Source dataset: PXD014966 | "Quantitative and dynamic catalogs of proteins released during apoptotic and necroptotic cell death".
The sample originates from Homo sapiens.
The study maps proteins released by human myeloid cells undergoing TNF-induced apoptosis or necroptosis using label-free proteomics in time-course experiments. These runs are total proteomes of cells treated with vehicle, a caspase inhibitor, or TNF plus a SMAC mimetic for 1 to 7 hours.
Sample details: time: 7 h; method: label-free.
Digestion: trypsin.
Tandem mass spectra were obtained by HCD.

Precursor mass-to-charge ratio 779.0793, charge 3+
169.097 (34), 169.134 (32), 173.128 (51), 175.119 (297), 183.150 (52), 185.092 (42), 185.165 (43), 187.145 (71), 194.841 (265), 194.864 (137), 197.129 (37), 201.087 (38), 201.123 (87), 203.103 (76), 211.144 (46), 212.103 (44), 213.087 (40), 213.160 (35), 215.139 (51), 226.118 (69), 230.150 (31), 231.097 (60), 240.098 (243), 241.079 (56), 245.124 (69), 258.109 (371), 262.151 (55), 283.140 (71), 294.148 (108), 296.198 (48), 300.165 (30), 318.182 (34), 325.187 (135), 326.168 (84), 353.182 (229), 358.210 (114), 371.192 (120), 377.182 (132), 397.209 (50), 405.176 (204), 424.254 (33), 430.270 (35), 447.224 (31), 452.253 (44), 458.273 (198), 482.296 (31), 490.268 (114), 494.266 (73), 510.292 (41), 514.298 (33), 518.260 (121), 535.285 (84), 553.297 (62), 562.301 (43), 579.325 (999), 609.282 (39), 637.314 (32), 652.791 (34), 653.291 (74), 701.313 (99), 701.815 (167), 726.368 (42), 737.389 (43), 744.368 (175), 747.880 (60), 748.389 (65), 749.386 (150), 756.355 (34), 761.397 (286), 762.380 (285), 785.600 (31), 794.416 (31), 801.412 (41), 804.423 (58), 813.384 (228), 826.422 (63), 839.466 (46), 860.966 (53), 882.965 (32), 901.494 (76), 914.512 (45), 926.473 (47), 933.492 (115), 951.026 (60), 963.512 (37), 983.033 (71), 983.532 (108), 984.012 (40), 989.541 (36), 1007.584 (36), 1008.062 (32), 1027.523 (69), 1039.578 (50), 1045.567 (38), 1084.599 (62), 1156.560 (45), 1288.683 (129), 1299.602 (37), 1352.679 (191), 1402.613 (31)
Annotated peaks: y2-CH4SO+ 230.150 | b2-H2O+ 240.098 | b2-NH3+ 241.079 | b2+ 258.109 | y2+ 294.148 | GNK internal 300.165 | IGF internal 318.182 | b3-H2O+ 353.182 | b3+ 371.192 | y4-CH4SO+ 430.270 | b4-H2O+ 452.253 | y4+ 494.266 | b5-H2O+ 553.297 | y7-CH4SO+ 749.386 | y6+ 756.355 | y7+ 813.384 | y15++ 826.422 | y16++ 882.965 | y17-CH4SO++ 901.494 | y8+ 926.473 | y17++ 933.492 | y18-CH4SO++ 951.026 | y9-CH4SO+ 963.512 | y18++ 983.033 | y18++ isotope 983.532 | y9+ 1027.523 | y19++ 1039.578 | y10+ 1156.560 | y12-CH4SO+ 1288.683 | y12+ 1352.679
Sequence: EQIVTIGNKPVETIGFDSIM(+15.99)K (99%)
Mods: oxidation on M20
Molecular formula: C103H171N25O34S
Theoretical neutral mass: 2334.2141 Da
Bond coverage: 13 of 20
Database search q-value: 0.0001
From protein: Tubulin-specific chaperone E (TBCE, Q15813)
Position in protein: 101-121
Organism: Homo sapiens
Order taken from the database: E1-Q2, G7-K9, P10-V11, F16-D17, S18-I19, M20-K21